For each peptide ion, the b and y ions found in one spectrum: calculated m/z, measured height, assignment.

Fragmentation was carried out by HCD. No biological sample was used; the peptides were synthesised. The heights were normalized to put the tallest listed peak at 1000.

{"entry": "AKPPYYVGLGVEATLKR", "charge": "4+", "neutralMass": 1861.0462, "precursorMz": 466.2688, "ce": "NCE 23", "mass_to_charge": [175.119, 200.139, 329.538, 359.216, 360.689, 381.568, 394.245, 408.751, 410.224, 416.298, 435.922, 437.261, 438.734, 493.803, 517.346, 522.314, 522.628, 554.979, 557.308, 571.848, 588.383, 597.677, 653.380, 717.425, 720.372, 819.440, 873.515, 876.461], "abundance": [20, 50, 30, 30, 50, 60, 10, 30, 40, 10, 20, 430, 10, 150, 30, 1000, 20, 300, 110, 270, 60, 10, 80, 110, 240, 30, 40, 40], "annotation": ["y1", "b2", "y9(3+)", "y6(2+)", "b6(2+)", "y11(3+)", "b4", "y7(2+)", "b7(2+)", "y3", "y12(3+)", "y8(2+)", "b8(2+)", "y9(2+)", "y4", "y10(2+)", "y14(3+)", "y15(3+)", "b5", "y11(2+)", "y5", "y16(3+)", "y12(2+)", "y6", "b6", "b7", "y8", "b8"]}

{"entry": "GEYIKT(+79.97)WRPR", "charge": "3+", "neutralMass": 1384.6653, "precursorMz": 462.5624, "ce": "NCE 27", "mass_to_charge": [175.119, 187.071, 214.640, 272.172, 307.680, 350.135, 462.234, 463.219, 518.776, 600.308, 614.352, 772.328], "abundance": [60, 700, 70, 170, 1000, 420, 670, 410, 400, 770, 150, 50], "annotation": ["y1", "b2", "y3(2+)", "y2", "y4(2+)", "b3", "y6(2+)", "b4", "y7(2+)", "y8(2+)", "y4", "b6"]}

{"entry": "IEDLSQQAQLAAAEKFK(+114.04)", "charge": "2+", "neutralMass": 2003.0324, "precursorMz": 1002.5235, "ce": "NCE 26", "mass_to_charge": [243.134, 261.156, 358.161, 408.224, 471.245, 536.319, 558.277, 665.362, 686.336, 723.889, 736.399, 767.405, 807.436, 814.394, 823.947, 872.449, 878.473, 881.460, 885.431, 945.981, 991.557, 1013.490, 1119.616, 1126.574, 1190.653, 1197.611, 1268.648, 1318.711, 1339.685, 1446.770, 1468.728, 1533.802, 1743.891], "abundance": [120, 330, 460, 470, 190, 470, 90, 360, 150, 60, 630, 160, 850, 290, 170, 70, 1000, 270, 290, 210, 570, 240, 470, 270, 820, 200, 110, 370, 80, 180, 60, 310, 130], "annotation": ["b2", "y1", "b3", "y2", "b4", "y3", "b5", "y4", "b6", "y12(2+)", "y5", "y13(2+)", "y6", "b7", "y14(2+)", "b16(2+)", "y7", "y15(2+)", "b8", "y16(2+)", "y8", "b9", "y9", "b10", "y10", "b11", "b12", "y11", "b13", "y12", "b14", "y13", "b16"]}